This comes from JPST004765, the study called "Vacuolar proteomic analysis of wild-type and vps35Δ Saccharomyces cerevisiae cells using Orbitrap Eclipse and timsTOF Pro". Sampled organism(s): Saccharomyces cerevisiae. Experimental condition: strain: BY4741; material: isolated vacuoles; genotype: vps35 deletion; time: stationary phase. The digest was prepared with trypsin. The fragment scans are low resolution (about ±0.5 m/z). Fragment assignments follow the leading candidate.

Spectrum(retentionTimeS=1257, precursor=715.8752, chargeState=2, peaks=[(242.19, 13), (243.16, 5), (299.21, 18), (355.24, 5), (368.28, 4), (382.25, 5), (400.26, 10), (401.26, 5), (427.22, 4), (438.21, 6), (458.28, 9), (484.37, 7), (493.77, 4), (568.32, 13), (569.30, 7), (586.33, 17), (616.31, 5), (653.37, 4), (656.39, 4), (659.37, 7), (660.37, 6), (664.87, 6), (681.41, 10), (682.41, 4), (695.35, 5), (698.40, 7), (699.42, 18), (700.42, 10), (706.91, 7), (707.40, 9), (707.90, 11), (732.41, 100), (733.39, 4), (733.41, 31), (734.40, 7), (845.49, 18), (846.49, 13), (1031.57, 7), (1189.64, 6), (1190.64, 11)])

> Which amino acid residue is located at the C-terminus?
R, arginine.

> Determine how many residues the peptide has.
Its length is 12 residues.

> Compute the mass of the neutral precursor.
1429.736 Da. Working: subtract the proton mass 1.00728 from the m/z, then multiply by 2.

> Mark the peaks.
732.41 → y6
845.49 → y7 +L
1031.57 → y8 +W
1189.64 → y10 +GT
659.37 → y11++ +Q
242.19 → b2 +IQ
299.21 → b3 +G
400.26 → b4 +T
586.33 → b5 +W
699.42 → b6 +L
382.25 → b4-H2O
568.32 → b5-H2O
681.41 → b6-H2O
706.91 → parent-H2O++
700.42 → b6 M+1
733.39 → y6 M+1

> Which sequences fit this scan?
IQGTWLPMEISR, high

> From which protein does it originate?
Transcriptional repressor XBP1 (XBP1, P40489), residues 355 to 366.

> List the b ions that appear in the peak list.
b2, b3, b4, b5 and b6.